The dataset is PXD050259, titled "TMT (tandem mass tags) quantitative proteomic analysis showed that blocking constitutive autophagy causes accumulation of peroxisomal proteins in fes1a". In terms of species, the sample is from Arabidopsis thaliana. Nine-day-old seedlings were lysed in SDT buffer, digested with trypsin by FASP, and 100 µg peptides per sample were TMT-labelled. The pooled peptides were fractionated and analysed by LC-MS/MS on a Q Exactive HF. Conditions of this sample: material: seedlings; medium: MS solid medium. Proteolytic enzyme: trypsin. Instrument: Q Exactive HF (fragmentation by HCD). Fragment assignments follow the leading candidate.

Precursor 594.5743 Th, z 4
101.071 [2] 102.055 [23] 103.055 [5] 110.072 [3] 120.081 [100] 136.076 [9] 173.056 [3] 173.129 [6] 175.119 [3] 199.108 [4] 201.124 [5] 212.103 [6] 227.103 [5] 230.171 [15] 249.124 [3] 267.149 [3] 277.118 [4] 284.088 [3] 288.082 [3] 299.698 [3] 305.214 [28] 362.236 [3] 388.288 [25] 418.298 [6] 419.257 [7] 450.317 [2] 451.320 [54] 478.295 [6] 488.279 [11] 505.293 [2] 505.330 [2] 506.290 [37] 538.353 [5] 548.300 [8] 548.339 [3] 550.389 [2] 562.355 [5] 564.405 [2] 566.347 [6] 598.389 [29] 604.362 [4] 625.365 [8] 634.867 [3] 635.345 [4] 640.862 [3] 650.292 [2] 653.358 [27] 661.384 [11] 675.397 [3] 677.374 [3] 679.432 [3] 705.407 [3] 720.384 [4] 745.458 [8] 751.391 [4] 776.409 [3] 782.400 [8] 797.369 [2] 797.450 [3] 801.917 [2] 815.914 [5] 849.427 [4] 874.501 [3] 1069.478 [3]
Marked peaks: 451.320 (y(1)); 598.389 (y(2)); 299.698 (y(2)++); 745.458 (y(3)); 874.501 (y(4)); 797.450 (y(8)++); 362.236 (b(1)); 419.257 (b(2)); 506.290 (b(3)); 653.358 (b(4)); 782.400 (b(5)); 1069.478 (b(8)); 751.391 (b(9)++); 815.914 (b(10)++); 488.279 (b(3)-H2O); 635.345 (b(4)-H2O); 478.295 (a(3)); 625.365 (a(4)); 173.056 (int. GD); 249.124 (int. FE-CO); 277.118 (int. FE); 288.082 (int. GDD); 548.339 (int. DK[+304.2071]); 562.355 (int. K[+304.2071]E); 720.384 (int. GDDK[+304.2071]); 102.055 (imm E); 120.081 (imm F); 305.214 (cleaved tag)
Peptide call: [+304.2071]-GGSFEGDDK[+304.2071]EFFK[+304.2071], 99%
PTMs: a TMTpro tag on the N-terminus, a TMTpro tag on K9 and a TMTpro tag on K13
Elemental formula: C90[13C]21H166N18[15N]6O32
Calculated monoisotopic mass: 2374.2627 Da
Error: +2.3 ppm
Backbone bonds with an ion: 10 of 12
Neutral mass: 2374.268 Da
Residues the ladder does not order: G6-D8